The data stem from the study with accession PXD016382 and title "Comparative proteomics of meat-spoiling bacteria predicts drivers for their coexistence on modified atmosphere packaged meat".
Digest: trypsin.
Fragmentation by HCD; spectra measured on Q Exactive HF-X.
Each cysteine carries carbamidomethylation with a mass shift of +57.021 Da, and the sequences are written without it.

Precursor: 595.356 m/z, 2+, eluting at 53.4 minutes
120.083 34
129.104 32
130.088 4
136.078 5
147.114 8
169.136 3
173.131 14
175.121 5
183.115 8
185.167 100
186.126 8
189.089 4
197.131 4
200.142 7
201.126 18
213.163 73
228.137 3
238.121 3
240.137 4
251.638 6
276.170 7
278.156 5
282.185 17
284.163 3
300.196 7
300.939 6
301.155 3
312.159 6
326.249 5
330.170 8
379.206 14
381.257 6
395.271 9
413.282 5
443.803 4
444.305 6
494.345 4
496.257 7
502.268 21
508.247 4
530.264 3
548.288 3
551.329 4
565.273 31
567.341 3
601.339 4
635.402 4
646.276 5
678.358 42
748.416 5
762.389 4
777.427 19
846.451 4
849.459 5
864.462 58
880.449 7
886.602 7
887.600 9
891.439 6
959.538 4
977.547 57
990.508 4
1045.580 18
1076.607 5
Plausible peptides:
1. LVISVIGETMK [confident]
PTMs: none; Elemental formula: C53H96N12O16S; Calculated mass: 1188.6788 Da; Share of listed intensity explained: 68%; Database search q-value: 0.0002; Protein match: 3-deoxy-7-phosphoheptulonate synthase (aroF, A0A2R8A3V3); Position in protein: 37-47; Protein's organism: Carnobacterium divergens; Stretches of unproven order: none
Fragment ions:
a2	185.167
b2	213.163
y8	864.462
y9	977.547
y6	678.358
y1-H2O	129.104
y5	565.273
y7	777.427
internal IS	201.126
internal VIS-H2O	282.185
internal IS-CO	173.131
y3	379.206
b4-H2O	395.271
internal IS-H2O	183.115
y1	147.114
internal VIS	300.196
b4	413.282
b3	326.249
y2	278.156
y10	1076.607
y8-H2O	846.451
y9-H2O	959.538
y4	508.247
b5-H2O	494.345
y1-NH3	130.088